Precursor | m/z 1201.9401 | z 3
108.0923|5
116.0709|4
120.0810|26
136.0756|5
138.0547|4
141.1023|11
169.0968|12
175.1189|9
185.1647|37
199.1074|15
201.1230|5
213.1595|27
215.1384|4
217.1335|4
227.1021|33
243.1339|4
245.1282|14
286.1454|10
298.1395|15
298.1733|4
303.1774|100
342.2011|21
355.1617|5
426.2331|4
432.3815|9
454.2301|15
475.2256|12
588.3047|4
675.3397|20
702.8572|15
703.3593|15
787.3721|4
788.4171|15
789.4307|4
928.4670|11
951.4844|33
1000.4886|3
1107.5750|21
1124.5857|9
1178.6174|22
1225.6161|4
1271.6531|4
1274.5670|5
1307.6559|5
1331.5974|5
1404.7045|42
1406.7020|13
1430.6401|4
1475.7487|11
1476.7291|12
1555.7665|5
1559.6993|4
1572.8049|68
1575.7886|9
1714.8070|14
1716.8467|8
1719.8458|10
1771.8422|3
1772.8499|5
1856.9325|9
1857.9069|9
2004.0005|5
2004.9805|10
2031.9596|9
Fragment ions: 175.1189 (y1), 303.1774 (y2), 475.2256 (y4), 588.3047 (y5), 675.3397 (y6), 788.4171 (y7), 951.4844 (y8), 1107.5750 (y10), 1178.6174 (y11), 1307.6559 (y12), 1404.7045 (y13), 702.8572 (y13^2), 1475.7487 (y14), 1572.8049 (y15), 1719.8458 (y16), 2004.9805 (y19), 213.1595 (b2), 342.2011 (b3), 928.4670 (b8), 1124.5857 (b10), 1714.8070 (b15), 1771.8422 (b16), 286.1454 (y2-NH3), 1555.7665 (y15-NH3), 185.1647 (a2), 141.1023 (int. PA-CO), 169.0968 (int. PA), 199.1074 (int. PE-CO), 201.1230 (int. VT), 215.1384 (int. TL), 217.1335 (int. FP-CO), 227.1021 (int. PE), 243.1339 (int. LE), 245.1282 (int. FP), 298.1395 (int. APE), 298.1733 (int. PVT), 355.1617 (int. PEAG), 454.2301 (int. PEAGV), 120.0810 (imm F), 136.0756 (imm Y), 703.3593 (y13^2 isotope), 1772.8499 (b16 isotope)
Proposed peptides:
1. VLEVDSERPVTC(+57.02)TLDGLFPAPEAGVYLSLGDQR (0.99)
PTMs: carbamidomethylation on C12
Share of listed intensity explained: 84%
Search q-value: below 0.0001
Organism: Mus musculus

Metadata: The sample was taken from Mus musculus. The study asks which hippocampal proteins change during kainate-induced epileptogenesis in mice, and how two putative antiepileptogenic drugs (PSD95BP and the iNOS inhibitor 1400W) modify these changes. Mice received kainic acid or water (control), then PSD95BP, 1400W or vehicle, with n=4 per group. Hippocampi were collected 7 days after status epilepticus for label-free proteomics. The digest was prepared with trypsin. The experiment used Q Exactive as its mass spectrometer.